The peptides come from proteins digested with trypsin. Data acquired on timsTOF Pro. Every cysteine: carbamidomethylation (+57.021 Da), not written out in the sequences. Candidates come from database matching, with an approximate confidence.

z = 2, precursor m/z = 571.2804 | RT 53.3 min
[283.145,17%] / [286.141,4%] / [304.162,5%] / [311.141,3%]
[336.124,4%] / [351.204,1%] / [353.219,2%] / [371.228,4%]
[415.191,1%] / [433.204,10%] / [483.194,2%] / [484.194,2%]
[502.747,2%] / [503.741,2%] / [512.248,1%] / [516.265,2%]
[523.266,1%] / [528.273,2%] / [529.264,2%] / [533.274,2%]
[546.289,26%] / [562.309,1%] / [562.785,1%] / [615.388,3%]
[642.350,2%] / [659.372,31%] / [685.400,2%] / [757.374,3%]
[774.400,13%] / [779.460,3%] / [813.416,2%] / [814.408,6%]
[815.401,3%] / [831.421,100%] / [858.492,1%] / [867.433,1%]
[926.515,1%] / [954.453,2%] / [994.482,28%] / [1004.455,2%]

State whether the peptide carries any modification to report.
None to report.

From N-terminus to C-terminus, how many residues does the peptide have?
Residue count: 9.

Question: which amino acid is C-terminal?
Arginine (R).

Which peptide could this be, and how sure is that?
FYGDLLEER [0.99]

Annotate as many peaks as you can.
a2 at 283.15, int. GDL at 286.14, y2 at 304.16, b2 at 311.14, y3-H2O at 415.19, y3 at 433.20, y4-H2O at 528.27, y4-NH3 at 529.26, y4 at 546.29, y5-NH3 at 642.35, y5 at 659.37, y6-NH3 at 757.37, y6 at 774.40, y7-H2O at 813.42, y7 at 831.42, y8 at 994.48

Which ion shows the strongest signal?
m/z 831.421, ion y7, the last 7 residues (GDLLEER), charge 1+.

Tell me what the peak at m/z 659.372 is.
m/z 659.372 is assigned as y5, that is, the last 5 residues (LLEER), charge 1+.

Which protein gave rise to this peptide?
Probable ATP-dependent RNA helicase DDX23 (EDS130_LOCUS7386, A0A813WAY8, Adineta ricciae), residues 236 to 244 (not unique: other genes encoding it, 11).